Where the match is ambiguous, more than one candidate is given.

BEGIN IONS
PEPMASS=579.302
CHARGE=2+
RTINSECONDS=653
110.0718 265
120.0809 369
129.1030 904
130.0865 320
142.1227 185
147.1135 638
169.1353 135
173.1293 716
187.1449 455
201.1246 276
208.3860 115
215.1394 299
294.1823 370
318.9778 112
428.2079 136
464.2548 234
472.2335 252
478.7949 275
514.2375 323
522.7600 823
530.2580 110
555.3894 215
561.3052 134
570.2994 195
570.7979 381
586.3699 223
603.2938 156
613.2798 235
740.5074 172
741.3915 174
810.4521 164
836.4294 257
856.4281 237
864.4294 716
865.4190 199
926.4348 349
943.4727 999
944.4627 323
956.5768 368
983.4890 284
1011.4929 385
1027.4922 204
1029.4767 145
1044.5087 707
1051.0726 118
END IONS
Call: LTSDRYQFK (prob. 99%)
Mods: none | Cleavages seen: 6 of 8 | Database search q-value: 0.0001 | Precursor neutral mass: 1156.589 Da | Stretches of unproven order: R5-Q7
Fragment matches:
120.0809  imm. F
129.1030  y1-H2O
130.0865  y1-NH3
147.1135  y1
187.1449  a2
215.1394  b2
294.1823  y2
472.2335  y7^2
514.2375  y8-NH3^2
522.7600  y8^2
570.2994  parent-H2O^2
570.7979  parent-NH3^2
741.3915  y5
836.4294  a7
856.4281  y6
864.4294  b7
926.4348  y7-NH3
943.4727  y7
1011.4929  b8
1027.4922  y8-NH3
1044.5087  y8

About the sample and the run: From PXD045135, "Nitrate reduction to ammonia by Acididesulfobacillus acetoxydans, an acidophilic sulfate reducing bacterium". The sample was prepared from Acididesulfobacillus acetoxydans. Proteolysis was carried out with trypsin. Mass spectrometer: Orbitrap Exploris 480. Fragmentation method: HCD.